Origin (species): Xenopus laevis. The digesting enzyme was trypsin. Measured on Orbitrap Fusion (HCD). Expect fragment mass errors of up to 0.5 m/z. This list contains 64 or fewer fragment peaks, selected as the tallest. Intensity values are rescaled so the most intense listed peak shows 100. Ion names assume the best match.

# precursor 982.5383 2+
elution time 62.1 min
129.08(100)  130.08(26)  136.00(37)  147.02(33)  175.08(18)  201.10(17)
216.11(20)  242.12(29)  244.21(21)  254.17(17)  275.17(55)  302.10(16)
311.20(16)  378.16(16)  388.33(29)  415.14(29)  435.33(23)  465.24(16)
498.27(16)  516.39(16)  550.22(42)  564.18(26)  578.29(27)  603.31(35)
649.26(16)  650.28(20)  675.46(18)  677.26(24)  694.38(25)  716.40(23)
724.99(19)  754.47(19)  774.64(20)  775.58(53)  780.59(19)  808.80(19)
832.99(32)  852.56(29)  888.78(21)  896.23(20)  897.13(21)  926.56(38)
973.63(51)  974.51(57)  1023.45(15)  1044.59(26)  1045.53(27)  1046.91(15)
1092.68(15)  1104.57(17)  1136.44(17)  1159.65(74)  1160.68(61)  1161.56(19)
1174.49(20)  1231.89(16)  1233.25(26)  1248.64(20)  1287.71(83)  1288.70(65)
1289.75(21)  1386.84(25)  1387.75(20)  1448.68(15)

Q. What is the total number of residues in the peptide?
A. The peptide is 17 residues long.

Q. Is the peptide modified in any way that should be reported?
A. No, none to report.

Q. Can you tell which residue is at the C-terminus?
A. It is lysine (K).

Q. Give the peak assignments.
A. y1 at 147.02, y2 at 275.17, y3 at 388.33, y4 at 516.39, y5 at 603.31, y6 at 716.40, y9 at 1044.59, y10 at 1159.65, y11 at 1287.71, y12 at 1386.84, y13(2+) at 775.58, y14(2+) at 832.99, b4 at 415.14, b5 at 578.29, b6 at 677.26, b11 at 1248.64, b13 at 1448.68, b13(2+) at 724.99, y1-H2O at 129.08, y4-H2O at 498.27, a5 at 550.22, a6 at 649.26, parent-H2O(2+) at 973.63, parent-NH3(2+) at 974.51, imm. Y at 136.00, y10+i at 1160.68, y11+i at 1288.70, y12+i at 1387.75

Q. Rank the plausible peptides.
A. {"IGEDYVKDLSQLSQLKK": "confident, 99%"}

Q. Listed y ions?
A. y1, y2, y3, y4, y5, y6, y9, y10, y11, y12, y13 and y14.

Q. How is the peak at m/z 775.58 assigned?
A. Peak at m/z 775.58, assigned y13(2+): the last 13 residues (YVKDLSQLSQLKK), charge 2+.

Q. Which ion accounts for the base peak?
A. m/z 129.08 corresponds to y1-H2O, i.e. the last residue (K), charge 1+ after loss of water.

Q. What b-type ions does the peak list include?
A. b4, b5, b6, b11 and b13.